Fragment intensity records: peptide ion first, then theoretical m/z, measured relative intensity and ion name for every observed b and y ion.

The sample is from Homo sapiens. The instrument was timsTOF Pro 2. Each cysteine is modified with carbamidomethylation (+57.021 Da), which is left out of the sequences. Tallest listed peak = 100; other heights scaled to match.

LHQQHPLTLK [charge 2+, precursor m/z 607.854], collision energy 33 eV
(251.150,100) b2
(260.197,22) y2
(361.245,70) y3
(379.209,96) b3
(507.267,20) b4
(571.381,58) y5
(644.326,92) b5
(708.440,22) y6
(836.499,100) y7
(854.463,22) b7
(964.557,82) y8

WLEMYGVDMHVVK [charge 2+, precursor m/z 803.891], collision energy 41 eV
(300.171,100) b2
(345.250,9) y3
(429.213,89) b3
(482.309,28) y4
(560.254,37) b4
(613.349,31) y5
(723.317,18) b5
(728.376,36) y6
(780.339,18) b6
(827.444,19) y7
(879.407,14) b7
(884.466,34) y8
(1047.529,9) y9
(1178.570,32) y10
(1307.612,29) y11

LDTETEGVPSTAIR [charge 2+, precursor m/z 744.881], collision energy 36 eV
(229.118,13) b2
(288.203,6) y2
(330.166,24) b3
(459.209,19) b4
(460.288,14) y4
(547.320,6) y5
(560.256,6) b5
(644.373,100) y6
(689.299,14) b6
(743.441,2) y7
(746.320,8) b7
(800.462,19) y8
(845.389,7) b8
(929.505,6) y9
(1030.553,9) y10

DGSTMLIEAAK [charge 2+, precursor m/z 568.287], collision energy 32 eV
(218.150,36) y2
(260.088,18) b3
(289.187,30) y3
(361.135,8) b4
(418.230,50) y4
(492.176,25) b5
(531.314,55) y5
(605.260,12) b6
(644.398,100) y6
(718.344,10) b7
(775.438,31) y7
(847.387,14) b8
(876.486,25) y8
(918.424,19) b9
(963.518,16) y9
(1020.539,3) y10

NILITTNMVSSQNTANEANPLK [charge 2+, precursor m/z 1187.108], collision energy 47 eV
(341.218,49) b3
(357.250,100) y3
(542.330,31) y5
(555.350,63) b5
(785.415,30) y7
(901.481,53) b8
(1000.550,43) b9
(1071.543,17) y10
(1373.666,31) y13
(1416.715,14) b13

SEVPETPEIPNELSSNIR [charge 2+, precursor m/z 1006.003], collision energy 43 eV
(217.082,92) b2
(316.150,31) b3
(402.246,45) y3
(489.278,13) y4
(542.246,53) b5
(576.310,13) y5
(643.293,100) b6
(689.394,13) y6
(740.346,33) b7
(818.437,25) y7
(869.389,13) b8
(932.480,28) y8
(982.473,14) b9
(1029.532,53) y9
(1368.712,25) y12
(1469.759,48) y13

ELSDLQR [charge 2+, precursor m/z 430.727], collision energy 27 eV
(243.134,6) b2
(303.178,26) y2
(330.166,5) b3
(416.262,32) y3
(531.289,38) y4
(618.321,100) y5
(731.405,12) y6

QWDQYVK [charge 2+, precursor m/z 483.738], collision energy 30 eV
(246.181,25) y2
(409.245,25) y3
(430.172,44) b3
(537.303,10) y4
(558.231,11) b4
(652.330,100) y5
(721.294,28) b5
(838.409,31) y6

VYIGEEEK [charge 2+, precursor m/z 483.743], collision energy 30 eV
(263.139,63) b2
(276.155,13) y2
(405.198,30) y3
(534.241,28) y4
(591.262,81) y5
(704.346,100) y6
(867.409,35) y7

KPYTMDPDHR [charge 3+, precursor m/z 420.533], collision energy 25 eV
(262.632,87) y4^2+
(312.178,100) y2
(385.666,84) y6^2+
(389.218,33) b3
(427.205,54) y3
(490.266,43) b4
(517.722,65) y8^2+
(524.258,59) y4
(566.248,82) y9^2+
(621.307,51) b5
(639.284,43) y5
(736.333,62) b6
(770.325,49) y6
(871.373,59) y7

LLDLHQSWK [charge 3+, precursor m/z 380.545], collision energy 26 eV
(333.192,44) y2
(343.174,97) y5^2+
(399.716,62) y6^2+
(420.224,68) y3
(457.230,94) y7^2+
(513.772,100) y8^2+
(548.283,45) y4
(685.342,62) y5
(798.426,55) y6
(913.453,32) y7